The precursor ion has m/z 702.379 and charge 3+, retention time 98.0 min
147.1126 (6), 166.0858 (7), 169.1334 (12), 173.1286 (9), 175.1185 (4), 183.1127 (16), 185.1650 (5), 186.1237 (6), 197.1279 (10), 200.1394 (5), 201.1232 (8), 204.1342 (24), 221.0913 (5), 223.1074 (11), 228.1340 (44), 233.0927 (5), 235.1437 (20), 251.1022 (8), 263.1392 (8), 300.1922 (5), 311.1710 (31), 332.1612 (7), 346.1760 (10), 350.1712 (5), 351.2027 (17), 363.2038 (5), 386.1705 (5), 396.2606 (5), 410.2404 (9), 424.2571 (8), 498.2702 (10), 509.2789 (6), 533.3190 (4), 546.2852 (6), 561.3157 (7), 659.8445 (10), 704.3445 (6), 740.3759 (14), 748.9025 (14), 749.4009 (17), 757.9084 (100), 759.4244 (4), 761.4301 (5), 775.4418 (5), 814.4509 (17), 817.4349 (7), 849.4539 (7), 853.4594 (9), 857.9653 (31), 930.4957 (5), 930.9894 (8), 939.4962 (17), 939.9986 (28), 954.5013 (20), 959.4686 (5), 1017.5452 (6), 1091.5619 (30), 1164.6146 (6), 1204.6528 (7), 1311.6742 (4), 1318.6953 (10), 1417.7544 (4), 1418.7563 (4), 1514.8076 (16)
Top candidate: GAVYSLPVNLHTINQFFGK
How sure: 99%
Modified residues: none; Share of listed intensity explained: 85%; Backbone bonds with an ion: 15 of 18; Protein: UDP-galactopyranose mutase (Pden_5043, A1BC59); Residues: 89-107; Order not shown by the fragments: G1-V3, N14-Q15
Ions assigned: 147.1126 -> y1 | 204.1342 -> y2 | 351.2027 -> y3 | 498.2702 -> y4 | 740.3759 -> y6 | 853.4594 -> y7 | 954.5013 -> y8 | 1091.5619 -> y9 | 546.2852 -> y9(2+) | 1204.6528 -> y10 | 1318.6953 -> y11 | 659.8445 -> y11(2+) | 1417.7544 -> y12 | 1514.8076 -> y13 | 757.9084 -> y13(2+) | 814.4509 -> y14(2+) | 857.9653 -> y15(2+) | 939.4962 -> y16(2+) | 228.1340 -> b3 | 186.1237 -> y2-H2O | 748.9025 -> y13-H2O(2+) | 749.4009 -> y13-NH3(2+) | 849.4539 -> y15-NH3(2+) | 930.4957 -> y16-H2O(2+) | 930.9894 -> y16-NH3(2+) | 200.1394 -> a3 | 169.1334 -> int PV-CO | 173.1286 -> int SL-CO | 183.1127 -> int SL-H2O | 197.1279 -> int PV | 201.1232 -> int SL | 223.1074 -> int YS-CO | 233.0927 -> int YS-H2O | 235.1437 -> int VY-CO | 251.1022 -> int YS | 263.1392 -> int VY | 311.1710 -> int PVN | 332.1612 -> int VYS-H2O | 350.1712 -> int VYS | 424.2571 -> int LPVN | 561.3157 -> int PVNLH | 939.9986 -> y16(2+) iso1 | 1418.7563 -> y12 iso1

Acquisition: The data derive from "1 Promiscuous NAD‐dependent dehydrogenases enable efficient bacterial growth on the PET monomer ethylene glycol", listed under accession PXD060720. Sample: Paracoccus denitrificans SD1. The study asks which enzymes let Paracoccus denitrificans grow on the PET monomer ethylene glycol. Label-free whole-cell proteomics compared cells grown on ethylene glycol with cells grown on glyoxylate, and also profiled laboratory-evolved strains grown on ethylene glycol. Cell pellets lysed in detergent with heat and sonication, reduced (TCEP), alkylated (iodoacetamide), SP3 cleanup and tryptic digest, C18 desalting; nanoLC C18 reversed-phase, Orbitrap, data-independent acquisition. Experimental condition: material: cells. Protease: trypsin. Setup: Orbitrap Exploris 480, HCD.